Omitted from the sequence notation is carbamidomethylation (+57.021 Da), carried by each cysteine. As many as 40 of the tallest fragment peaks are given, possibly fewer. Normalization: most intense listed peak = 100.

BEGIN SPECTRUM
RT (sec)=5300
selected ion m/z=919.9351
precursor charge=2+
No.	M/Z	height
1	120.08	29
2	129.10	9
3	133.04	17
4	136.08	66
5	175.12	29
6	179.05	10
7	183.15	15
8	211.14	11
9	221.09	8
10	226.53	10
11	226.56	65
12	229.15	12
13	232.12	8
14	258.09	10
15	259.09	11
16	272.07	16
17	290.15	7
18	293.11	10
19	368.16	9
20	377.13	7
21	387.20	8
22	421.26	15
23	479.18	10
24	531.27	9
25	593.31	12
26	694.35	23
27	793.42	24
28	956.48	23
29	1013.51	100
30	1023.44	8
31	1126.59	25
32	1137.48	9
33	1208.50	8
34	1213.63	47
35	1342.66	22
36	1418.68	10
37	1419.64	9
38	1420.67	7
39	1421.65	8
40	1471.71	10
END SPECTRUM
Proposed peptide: FGYEESIGYVTGDFVR
How sure: confident
Elemental formula: C85H119N19O27
Monoisotopic mass: 1837.8523 Da
Mass error: +1.8 ppm
Intensity explained: 63%
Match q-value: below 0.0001
Protein match: Phosphomannomutase (Ferpe_1295, H9UCY0)
Species: Fervidobacterium pennivorans
Measured neutral mass: 1837.856 Da
Peptide ends: one end was not made by the enzyme
Fragment annotation: y1 = 175.12 | y3 = 421.26 | y5 = 593.31 | y6 = 694.35 | y7 = 793.42 | y8 = 956.48 | y9 = 1013.51 | y10 = 1126.59 | y11 = 1213.63 | y12 = 1342.66 | y13 = 1471.71 | b3 = 368.16 | int. GY = 221.09 | int. EE = 259.09 | int. YE = 293.11 | int. GYEE = 479.18 | immonium F = 120.08 | immonium Y = 136.08

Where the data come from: The origin of the sample is Fervidobacterium pennivorans DSM 9078. Sample conditions: strain: DSM 9078; genome: CP003260. Protein digestion was performed with trypsin. Measured on Orbitrap Exploris 480.